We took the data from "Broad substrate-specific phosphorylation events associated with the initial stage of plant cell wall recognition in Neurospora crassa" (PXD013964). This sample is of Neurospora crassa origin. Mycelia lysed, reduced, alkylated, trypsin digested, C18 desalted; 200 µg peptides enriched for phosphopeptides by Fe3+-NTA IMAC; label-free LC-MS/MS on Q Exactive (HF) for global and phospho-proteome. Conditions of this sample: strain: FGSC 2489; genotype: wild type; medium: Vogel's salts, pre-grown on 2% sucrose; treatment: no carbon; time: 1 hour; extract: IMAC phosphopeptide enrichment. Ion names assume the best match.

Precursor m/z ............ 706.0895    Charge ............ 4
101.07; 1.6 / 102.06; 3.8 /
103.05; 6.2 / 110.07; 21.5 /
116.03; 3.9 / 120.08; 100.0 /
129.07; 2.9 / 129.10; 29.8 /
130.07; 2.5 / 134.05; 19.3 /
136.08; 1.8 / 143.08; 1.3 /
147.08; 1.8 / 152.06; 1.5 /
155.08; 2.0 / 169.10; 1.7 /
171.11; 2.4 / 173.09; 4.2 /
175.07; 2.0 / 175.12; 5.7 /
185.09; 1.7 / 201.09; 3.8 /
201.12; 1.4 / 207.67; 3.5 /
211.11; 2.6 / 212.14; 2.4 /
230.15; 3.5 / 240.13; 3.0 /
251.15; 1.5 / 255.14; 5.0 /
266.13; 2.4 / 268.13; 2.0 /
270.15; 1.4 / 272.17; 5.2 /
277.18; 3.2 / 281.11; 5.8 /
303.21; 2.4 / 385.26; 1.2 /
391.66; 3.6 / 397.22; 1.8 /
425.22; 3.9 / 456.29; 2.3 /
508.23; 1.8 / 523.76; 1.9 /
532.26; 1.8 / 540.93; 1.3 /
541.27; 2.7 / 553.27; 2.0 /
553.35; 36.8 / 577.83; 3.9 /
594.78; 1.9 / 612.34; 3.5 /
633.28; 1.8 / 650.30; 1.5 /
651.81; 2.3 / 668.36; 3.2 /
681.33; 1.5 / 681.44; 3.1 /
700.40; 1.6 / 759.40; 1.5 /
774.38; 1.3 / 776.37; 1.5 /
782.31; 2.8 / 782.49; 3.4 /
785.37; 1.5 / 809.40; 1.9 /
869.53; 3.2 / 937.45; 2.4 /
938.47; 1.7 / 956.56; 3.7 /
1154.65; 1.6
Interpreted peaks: 101.07 immonium Q; 110.07 immonium H; 147.08 a2; 175.07 b2; 175.12 y1; 255.14 y2-17; 270.15 b3-18; 272.17 y2; 277.18 y5^2; 385.26 y3; 397.22 a4; 425.22 b4; 456.29 y4; 508.23 int QQHN; 553.27 b5; 553.35 y5; 577.83 y11^2; 594.78 b10^2; 612.34 y12-98^2; 651.81 b12^2; 681.33 b6; 681.44 y6; 782.49 y7; 785.37 b15-98^2; 809.40 b7; 869.53 y8; 937.45 b8; 938.47 b8 iso1; 956.56 y9; 1154.65 y11
Suggested sequence: SSIHQQQQHNGGPTS[+79.9663]PTSSTKPALPR, probability 0.98
PTMs: phosphorylation on S15
Elemental formula: C114H186N39O43P
Calculated monoisotopic mass: 2820.3304 Da
Intensity explained: 35%
Stretches of unproven order: I3-H4, H9-N10, P13-S15, P16-T17